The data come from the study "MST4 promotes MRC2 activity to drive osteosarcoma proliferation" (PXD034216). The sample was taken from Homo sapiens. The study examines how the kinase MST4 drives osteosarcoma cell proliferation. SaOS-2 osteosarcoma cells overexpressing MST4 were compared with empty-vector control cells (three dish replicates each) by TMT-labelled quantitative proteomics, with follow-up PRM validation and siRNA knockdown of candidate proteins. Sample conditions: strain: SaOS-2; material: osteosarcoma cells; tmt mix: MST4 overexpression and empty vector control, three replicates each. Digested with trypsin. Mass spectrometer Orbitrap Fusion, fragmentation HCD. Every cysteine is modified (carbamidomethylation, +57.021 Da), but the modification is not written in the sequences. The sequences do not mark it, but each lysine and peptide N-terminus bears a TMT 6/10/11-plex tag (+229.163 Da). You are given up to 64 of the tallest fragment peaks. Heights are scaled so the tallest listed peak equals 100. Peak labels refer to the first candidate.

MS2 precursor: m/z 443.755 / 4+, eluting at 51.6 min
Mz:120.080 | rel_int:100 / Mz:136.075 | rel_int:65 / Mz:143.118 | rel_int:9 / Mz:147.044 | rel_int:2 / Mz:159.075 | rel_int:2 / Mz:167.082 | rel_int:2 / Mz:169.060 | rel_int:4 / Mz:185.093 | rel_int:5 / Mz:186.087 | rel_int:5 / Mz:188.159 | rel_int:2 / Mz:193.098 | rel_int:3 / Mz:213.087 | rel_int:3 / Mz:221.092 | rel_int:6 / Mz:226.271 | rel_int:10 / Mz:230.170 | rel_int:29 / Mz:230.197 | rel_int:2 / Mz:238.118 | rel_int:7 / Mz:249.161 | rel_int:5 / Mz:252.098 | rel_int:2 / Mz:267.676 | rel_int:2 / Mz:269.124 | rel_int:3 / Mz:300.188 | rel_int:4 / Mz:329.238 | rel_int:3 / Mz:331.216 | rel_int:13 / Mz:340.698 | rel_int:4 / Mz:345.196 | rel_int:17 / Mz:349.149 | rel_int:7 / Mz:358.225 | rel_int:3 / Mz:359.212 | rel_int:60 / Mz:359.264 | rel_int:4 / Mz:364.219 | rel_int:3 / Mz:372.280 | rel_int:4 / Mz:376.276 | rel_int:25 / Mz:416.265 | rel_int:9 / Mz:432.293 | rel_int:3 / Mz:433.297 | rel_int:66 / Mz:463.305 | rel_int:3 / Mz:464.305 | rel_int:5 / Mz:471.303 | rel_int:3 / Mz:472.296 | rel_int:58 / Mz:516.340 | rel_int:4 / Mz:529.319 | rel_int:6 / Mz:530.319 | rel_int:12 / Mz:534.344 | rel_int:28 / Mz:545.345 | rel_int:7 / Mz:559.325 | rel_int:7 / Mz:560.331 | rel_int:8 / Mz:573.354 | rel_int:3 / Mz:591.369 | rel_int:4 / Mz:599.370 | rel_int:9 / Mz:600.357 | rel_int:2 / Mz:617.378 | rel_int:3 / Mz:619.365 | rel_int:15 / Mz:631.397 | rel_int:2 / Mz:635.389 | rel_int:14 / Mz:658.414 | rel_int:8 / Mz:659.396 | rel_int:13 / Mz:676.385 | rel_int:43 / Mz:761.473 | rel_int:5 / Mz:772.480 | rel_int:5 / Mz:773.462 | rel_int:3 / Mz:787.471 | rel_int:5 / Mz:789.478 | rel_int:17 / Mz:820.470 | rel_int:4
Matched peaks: 120.080 imm. F; 136.075 imm. Y; 159.075 int. TG; 186.087 int. GQ; 193.098 int. YG-CO; 221.092 int. YG; 230.170 whole tag; 267.676 y(3)(2+); 331.216 a(1); 349.149 int. YGQ; 359.212 b(1); 376.276 y(1); 433.297 y(2); 472.296 b(2); 534.344 y(3); 591.369 a(3); 617.378 y(4)-H2O; 619.365 b(3); 635.389 y(4); 676.385 b(4); 820.470 y(6)
Suggested sequence: EIFGLYGQTTGK
Chance of being right: 0.99
Mods: only the fixed ones
Monoisotopic mass: 1770.9922 Da
Backbone bonds with an ion: 9 of 11
Protein: Small COPII coat GTPase SAR1A (SAR1A, Q9NR31)
Precursor neutral mass: 1770.991 Da